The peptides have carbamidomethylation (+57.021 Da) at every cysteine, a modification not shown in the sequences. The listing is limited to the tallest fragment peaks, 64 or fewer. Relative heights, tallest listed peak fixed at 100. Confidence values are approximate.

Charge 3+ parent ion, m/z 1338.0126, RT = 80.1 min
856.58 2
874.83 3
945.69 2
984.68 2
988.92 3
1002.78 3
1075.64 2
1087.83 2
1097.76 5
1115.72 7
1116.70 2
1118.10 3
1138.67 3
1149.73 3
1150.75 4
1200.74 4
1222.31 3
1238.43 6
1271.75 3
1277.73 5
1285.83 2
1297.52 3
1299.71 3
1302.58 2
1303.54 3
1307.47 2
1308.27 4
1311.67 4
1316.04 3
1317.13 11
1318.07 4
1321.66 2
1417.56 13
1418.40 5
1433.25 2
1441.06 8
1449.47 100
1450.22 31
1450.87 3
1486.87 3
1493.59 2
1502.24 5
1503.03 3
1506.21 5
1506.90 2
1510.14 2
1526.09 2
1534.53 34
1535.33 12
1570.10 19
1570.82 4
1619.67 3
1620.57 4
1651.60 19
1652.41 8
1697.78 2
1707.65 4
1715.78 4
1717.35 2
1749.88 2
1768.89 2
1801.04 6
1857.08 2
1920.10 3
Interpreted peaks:
y9: 1149.73
y10 +K: 1277.73
y18^2: 1150.75
y24^2: 1449.47
y26^2 +GI: 1534.53
y27^2 +A: 1570.10
y28^2 +Y: 1651.60
b9: 945.69
b11 +GI: 1115.72
b13 +PS: 1299.71
y24-NH3^2: 1441.06
b8-H2O: 856.58
b11 M+1: 1116.70
What it could be:
#1 SLVIGLQYAGIPSVNSLHSVYNFCDKPWVFAQM[+15.9949]VR - 0.90
PTMs: oxidation on M33 | Formula: C184H279N47O50S2 | Calculated mass: 4011.0175 Da | Mass error: -0.4 ppm | Matched intensity: 49% | Cleavages seen: 8 of 34 | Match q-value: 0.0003 | Protein match: Synapsin-1 (Syn1, O88935) | Residues: 200-234 | Organism: Mus musculus | Stretches of unproven order: S1-Q7, G10-I11, P12-S13, V14-L17, H18-D25, P27-R35

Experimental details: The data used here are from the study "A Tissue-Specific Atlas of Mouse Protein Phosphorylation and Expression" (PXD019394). The sample under study is from Mus musculus. Digest: trypsin. MS/MS on LTQ Orbitrap, fragmentation by CID. Low-resolution MS/MS; allow 0.5 m/z on fragment masses.